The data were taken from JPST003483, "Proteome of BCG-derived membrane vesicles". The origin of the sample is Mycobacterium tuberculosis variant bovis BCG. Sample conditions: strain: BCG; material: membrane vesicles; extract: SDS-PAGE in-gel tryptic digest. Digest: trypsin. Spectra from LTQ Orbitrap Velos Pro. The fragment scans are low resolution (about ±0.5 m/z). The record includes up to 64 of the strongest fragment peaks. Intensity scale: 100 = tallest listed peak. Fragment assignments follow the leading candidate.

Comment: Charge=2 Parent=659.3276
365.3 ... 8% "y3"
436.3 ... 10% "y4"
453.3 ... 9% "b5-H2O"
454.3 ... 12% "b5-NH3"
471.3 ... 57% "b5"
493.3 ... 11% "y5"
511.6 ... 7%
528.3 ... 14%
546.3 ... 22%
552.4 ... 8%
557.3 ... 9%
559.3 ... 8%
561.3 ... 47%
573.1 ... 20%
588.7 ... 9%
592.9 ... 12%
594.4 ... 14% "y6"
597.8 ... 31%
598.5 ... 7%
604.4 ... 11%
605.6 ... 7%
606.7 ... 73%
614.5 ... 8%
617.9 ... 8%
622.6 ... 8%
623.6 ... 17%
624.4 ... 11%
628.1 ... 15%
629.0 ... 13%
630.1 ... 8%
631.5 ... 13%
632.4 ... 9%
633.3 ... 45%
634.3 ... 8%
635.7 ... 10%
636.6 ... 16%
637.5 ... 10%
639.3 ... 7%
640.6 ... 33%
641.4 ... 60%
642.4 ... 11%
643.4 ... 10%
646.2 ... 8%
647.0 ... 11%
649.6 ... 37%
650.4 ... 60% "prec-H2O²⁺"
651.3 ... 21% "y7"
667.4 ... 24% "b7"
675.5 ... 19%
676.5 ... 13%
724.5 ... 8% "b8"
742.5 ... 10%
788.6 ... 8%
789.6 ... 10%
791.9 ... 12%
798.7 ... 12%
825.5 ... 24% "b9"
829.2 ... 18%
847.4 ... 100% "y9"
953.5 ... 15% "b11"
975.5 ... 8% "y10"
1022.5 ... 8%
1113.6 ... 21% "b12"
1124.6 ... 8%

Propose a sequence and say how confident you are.
IGATQPVGTGAC[Carbamidomethyl]VS
Chance of being right: 99%

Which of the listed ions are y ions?
y3, y4, y5, y6, y7, y9 and y10.

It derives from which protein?
Serine protease Rv3671c (Rv3671c, P9WHR9), residues 384 to 397.

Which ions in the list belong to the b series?
b5, b7, b8, b9, b11 and b12.

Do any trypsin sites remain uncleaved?
None present.